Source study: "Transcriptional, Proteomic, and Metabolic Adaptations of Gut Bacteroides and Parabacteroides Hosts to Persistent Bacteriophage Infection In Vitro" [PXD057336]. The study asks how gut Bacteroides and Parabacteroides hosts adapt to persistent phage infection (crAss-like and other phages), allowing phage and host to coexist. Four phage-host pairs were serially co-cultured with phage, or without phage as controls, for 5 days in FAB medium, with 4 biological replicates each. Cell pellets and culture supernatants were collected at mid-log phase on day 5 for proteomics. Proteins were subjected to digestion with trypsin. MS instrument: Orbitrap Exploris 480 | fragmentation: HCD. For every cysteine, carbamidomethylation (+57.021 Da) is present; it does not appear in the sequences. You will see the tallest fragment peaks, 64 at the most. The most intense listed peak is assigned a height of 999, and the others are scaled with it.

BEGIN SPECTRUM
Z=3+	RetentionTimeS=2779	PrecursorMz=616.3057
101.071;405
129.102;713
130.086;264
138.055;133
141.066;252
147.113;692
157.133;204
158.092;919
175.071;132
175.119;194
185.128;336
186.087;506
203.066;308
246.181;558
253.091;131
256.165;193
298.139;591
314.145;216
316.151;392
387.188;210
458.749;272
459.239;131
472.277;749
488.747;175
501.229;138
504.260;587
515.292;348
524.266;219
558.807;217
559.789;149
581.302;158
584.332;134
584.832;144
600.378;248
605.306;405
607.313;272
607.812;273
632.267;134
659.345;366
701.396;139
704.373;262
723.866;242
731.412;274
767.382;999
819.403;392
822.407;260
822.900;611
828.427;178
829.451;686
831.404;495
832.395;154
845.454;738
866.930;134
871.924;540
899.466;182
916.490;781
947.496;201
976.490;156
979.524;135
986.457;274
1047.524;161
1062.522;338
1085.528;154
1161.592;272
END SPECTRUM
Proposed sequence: NAQSEGVVDKDVTPTMR (confidence 0.99)
Precursor mass error: +3.4 ppm; Matched intensity: 42%; Bonds covered: 13 of 16; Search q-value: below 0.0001; Source protein: Endonuclease MutS2 (mutS2, A0A412XQ18); Organism: Bacteroides intestinalis; Precursor neutral mass: 1845.895 Da
Explained peaks:
y14++: 767.38
a2: 158.09
y15-NH3++: 822.90
internal DVT-H2O: 298.14
y4: 504.26
b2: 186.09
y15++: 831.40
y5: 605.31
immonium Q: 101.07
y7: 819.40
internal DVT: 316.15
y12++: 659.35
y9: 1062.52
y10: 1161.59
y6: 704.37
y15-H2O++: 822.41
y13++: 723.87
b3: 314.15
y8: 947.50
y1: 175.12
y10++: 581.30
y16++: 866.93
Likely interfering peptide: LAAM[Oxidation]GAQNAQLK (2+), giving y1 147.11, b2 185.13, b3 256.17, y6 701.40, y8 829.45, y9 976.49, y10 1047.52